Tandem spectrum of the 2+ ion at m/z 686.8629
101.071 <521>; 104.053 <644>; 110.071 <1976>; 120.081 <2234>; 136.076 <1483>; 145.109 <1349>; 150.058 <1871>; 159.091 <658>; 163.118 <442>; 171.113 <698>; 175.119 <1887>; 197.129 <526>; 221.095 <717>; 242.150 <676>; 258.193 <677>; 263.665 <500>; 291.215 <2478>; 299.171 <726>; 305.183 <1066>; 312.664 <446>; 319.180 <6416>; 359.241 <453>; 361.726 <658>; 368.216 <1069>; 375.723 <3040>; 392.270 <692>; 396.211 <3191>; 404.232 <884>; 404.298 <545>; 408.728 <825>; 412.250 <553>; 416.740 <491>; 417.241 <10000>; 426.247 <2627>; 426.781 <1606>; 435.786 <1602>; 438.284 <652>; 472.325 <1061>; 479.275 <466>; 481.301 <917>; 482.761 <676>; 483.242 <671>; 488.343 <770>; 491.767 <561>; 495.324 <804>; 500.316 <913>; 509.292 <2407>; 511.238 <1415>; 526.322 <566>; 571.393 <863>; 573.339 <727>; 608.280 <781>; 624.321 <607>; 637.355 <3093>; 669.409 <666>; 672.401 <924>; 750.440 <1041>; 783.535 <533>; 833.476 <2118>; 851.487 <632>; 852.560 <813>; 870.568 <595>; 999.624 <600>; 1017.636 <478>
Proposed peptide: [iTRAQ4plex]-GGHLQLTMLGAM [confident, 99%]
Modified residues: an iTRAQ 4-plex tag on the N-terminus
Chemical formula: C56[13C]3H101N16[15N]O16S2
Calculated mass: 1371.7125 Da
Bonds covered: 8 of 11
Ion assignments: b7-H2O++ (417.24) | b3+ (396.21) | b5+ (637.36) | b6++ (375.72) | b7++ (426.25) | b4+ (509.29) | b7-H2O+ (833.48) | imm. H (110.07) | y1+ (150.06) | intact tag (145.11) | a3+ (368.22) | b6+ (750.44) | a4+ (481.30) | y2+ (221.10) | internal LG (171.11) | internal LQ (242.15) | b8-H2O++ (482.76) | imm. M (104.05) | b7+ (851.49) | b8++ (491.77) | imm. Q (101.07)

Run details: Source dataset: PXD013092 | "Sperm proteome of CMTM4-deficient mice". The material is from Mus musculus. Sample conditions: material: sperm; itraq mix: Cmtm4 knockout and wild type. Digested with trypsin. Recorded on Q Exactive.